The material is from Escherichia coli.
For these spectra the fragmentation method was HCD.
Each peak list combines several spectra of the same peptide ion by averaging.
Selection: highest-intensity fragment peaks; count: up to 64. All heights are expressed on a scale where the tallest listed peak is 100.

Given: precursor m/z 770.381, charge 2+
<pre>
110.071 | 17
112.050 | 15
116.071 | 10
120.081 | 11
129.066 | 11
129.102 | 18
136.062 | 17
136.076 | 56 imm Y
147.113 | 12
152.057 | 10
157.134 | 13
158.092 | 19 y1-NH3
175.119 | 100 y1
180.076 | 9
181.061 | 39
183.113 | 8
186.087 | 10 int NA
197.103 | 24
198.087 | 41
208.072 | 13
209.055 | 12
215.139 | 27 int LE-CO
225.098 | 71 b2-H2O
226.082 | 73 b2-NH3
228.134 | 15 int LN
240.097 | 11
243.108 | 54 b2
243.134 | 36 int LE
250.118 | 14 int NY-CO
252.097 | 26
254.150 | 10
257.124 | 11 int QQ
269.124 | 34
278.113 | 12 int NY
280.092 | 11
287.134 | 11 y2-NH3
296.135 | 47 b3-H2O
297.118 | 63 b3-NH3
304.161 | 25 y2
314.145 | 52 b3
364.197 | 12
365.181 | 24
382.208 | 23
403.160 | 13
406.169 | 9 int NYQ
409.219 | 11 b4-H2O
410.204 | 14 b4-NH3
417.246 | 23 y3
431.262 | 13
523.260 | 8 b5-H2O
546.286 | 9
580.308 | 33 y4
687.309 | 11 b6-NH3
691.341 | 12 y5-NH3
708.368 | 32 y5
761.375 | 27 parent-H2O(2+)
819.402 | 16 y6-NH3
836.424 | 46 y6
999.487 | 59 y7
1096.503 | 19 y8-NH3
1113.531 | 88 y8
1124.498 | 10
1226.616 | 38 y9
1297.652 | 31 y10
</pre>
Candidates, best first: {"QNALNYQQYLER": 0.99}
Mods: none; Elemental formula: C67H102N20O22; Monoisotopic mass: 1538.7478 Da; Explained intensity: 71%